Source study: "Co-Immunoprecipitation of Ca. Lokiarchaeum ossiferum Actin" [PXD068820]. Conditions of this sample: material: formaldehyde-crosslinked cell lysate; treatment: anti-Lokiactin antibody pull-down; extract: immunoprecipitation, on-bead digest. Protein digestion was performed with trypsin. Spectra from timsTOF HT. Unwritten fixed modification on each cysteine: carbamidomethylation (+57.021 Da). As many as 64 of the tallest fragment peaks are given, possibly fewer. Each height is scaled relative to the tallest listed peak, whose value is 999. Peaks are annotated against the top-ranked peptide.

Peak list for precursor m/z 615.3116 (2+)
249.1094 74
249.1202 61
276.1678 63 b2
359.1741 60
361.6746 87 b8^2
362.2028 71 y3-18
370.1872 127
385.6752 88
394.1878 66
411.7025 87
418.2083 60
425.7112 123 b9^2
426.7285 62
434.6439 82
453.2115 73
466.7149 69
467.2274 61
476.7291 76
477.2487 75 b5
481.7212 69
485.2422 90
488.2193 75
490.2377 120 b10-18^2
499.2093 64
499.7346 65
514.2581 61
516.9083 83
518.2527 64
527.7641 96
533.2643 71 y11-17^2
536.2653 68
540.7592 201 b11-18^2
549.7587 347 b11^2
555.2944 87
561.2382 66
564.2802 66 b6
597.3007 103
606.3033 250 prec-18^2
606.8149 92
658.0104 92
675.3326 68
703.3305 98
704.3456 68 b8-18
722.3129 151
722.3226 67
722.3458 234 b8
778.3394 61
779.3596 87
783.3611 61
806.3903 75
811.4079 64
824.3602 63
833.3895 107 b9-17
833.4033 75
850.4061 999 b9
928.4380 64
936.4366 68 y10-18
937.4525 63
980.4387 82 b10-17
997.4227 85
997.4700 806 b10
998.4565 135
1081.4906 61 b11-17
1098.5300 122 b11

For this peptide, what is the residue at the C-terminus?
L/I (leucine or isoleucine).

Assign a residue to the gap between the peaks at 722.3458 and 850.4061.
gap=128.0603; residue=glutamine (Q); residue mass=128.0586

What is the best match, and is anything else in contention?
FKGSGSGTQFTL [firm, 98%]

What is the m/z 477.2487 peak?
It is b5 at m/z 477.2487: the first 5 residues (FKGSG), charge 1+.